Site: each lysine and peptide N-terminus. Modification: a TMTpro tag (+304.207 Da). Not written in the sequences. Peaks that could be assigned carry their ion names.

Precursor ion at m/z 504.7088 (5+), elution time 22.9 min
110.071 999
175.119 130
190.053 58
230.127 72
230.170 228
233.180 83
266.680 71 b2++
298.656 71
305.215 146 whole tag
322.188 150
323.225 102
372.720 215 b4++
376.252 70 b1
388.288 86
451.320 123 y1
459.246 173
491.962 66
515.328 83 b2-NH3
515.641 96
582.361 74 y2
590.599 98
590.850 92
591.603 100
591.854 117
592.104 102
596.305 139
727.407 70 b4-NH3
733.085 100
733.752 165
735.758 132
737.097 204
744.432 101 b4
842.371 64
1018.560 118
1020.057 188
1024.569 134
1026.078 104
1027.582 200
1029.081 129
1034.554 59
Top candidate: ARPDAEKKEMK
Est. probability: 99%
Alternative assignments: none
Error: +1.1 ppm | Matched intensity: 17% | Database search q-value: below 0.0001 | Measured neutral mass: 2518.508 Da | Order not fixed by the main ion series: P3-D4, A5-E9

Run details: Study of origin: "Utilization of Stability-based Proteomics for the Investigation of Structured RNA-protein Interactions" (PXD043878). Species: Homo sapiens. Conditions of this sample: strain: LNCaP; material: nuclear lysate. Enzymatic digestion was performed using trypsin. How were the spectra acquired? On Orbitrap Exploris 480, using HCD.